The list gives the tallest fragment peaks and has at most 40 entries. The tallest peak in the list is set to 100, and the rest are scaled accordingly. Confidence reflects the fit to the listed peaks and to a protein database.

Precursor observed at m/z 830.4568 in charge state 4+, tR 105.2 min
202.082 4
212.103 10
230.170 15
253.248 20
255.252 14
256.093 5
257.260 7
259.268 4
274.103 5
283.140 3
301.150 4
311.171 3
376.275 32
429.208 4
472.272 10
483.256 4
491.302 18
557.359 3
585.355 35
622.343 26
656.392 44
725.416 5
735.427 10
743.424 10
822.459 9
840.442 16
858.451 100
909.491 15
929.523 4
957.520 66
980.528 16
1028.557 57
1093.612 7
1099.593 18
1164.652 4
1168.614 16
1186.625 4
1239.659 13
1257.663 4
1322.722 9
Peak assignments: 376.275 -> y1 | 491.302 -> y2 | 622.343 -> y3 | 735.427 -> y4 | 822.459 -> y5 | 909.491 -> y6 | 980.528 -> y7 | 1093.612 -> y8 | 1164.652 -> y9 | 1322.722 -> y11 | 472.272 -> b3 | 585.355 -> b4 | 656.392 -> b5 | 743.424 -> b6 | 858.451 -> b7 | 957.520 -> b8 | 1028.557 -> b9 | 1099.593 -> b10 | 1186.625 -> b11 | 1257.663 -> b12 | 725.416 -> b6-18 | 840.442 -> b7-18 | 1168.614 -> b11-18 | 1239.659 -> b12-18 | 557.359 -> a4 | 929.523 -> a8 | 202.082 -> internal SN | 256.093 -> internal ASD-18 | 274.103 -> internal ASD | 283.140 -> internal SNV-18 | 301.150 -> internal SNV | 230.170 -> cleaved tag
Proposed peptide: [TMT6plex]-NAGIASDVAASALVGASNVVGTAIASSLMDK[TMT6plex], probability 99%
Modified residues: a TMT 6/10/11-plex tag on the N-terminus and a TMT 6/10/11-plex tag on K31
Monoisotopic mass: 3317.7907 Da
Intensity explained: 90%
Observed mass: 3317.798 Da
Stretches of unproven order: N1-G3, L13-V20, G21-T22

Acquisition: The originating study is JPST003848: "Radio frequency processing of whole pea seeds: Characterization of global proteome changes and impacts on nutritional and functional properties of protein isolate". Derived from Lathyrus oleraceus subsp. oleraceus. Recorded for this sample: material: seed protein isolate. The digesting enzyme was trypsin. The mass spectrometer used for acquisition was Q Exactive.